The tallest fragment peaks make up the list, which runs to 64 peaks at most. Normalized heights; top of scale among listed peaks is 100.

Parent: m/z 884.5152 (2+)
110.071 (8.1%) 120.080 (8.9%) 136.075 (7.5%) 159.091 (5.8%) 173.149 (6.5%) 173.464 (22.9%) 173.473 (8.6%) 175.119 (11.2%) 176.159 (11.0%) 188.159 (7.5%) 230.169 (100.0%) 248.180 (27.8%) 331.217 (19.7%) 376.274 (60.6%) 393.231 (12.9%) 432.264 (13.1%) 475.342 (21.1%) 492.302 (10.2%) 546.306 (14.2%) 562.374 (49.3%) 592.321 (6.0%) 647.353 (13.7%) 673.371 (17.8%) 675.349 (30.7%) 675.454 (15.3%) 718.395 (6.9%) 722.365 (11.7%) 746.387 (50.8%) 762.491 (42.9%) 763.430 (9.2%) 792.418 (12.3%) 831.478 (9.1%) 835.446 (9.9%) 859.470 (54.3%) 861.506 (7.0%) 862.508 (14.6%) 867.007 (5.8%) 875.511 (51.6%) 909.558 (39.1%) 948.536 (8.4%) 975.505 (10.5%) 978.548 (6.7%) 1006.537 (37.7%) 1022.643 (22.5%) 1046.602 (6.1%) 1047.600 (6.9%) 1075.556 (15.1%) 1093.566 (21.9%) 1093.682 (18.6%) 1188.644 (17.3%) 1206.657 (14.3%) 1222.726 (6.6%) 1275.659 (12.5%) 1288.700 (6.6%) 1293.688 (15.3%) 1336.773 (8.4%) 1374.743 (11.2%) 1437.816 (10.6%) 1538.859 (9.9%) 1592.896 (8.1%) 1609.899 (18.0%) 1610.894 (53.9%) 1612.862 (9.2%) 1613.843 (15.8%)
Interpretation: (+229.16)-TTNEALFSISVK(+229.16) (99%)
Modifications: a TMT 6/10/11-plex tag on the N-terminus and a TMT 6/10/11-plex tag on K12 | Calculated mass: 1767.0184 Da | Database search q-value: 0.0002 | Protein match: VOC domain-containing protein (CTHT_0041600, G0SAA7) | Measured neutral mass: 1767.016 Da | Order not fixed by the main ion series: none
Marked peaks: 120.080 is imm. F | 230.169 is cleaved tag | 331.217 is b1 | 376.274 is y1 | 432.264 is b2 | 475.342 is y2 | 546.306 is b3 | 562.374 is y3 | 647.353 is a4 | 675.349 is b4 | 675.454 is y4 | 718.395 is a5 | 746.387 is b5 | 762.491 is y5 | 831.478 is a6 | 859.470 is b6 | 875.511 is precursor-H2O²⁺ | 909.558 is y6 | 978.548 is a7 | 1006.537 is b7 | 1022.643 is y7 | 1075.556 is b8-H2O | 1093.566 is b8 | 1093.682 is y8 | 1188.644 is b9-H2O | 1206.657 is b9 | 1222.726 is y9 | 1293.688 is b10 | 1336.773 is y10 | 1374.743 is b11-H2O | 1437.816 is y11

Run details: The analysed material came from Thermochaetoides thermophila. Experimental condition: strain: CGMCC 3.17990; material: mycelium; medium: CCM medium; time: 3 days growth; temperature: 30, 50 and 55 °C mixed in one TMT set; fraction: 14. The enzyme used for digestion was trypsin. For these measurements the instrument was Q Exactive Plus and fragmentation was done by HCD.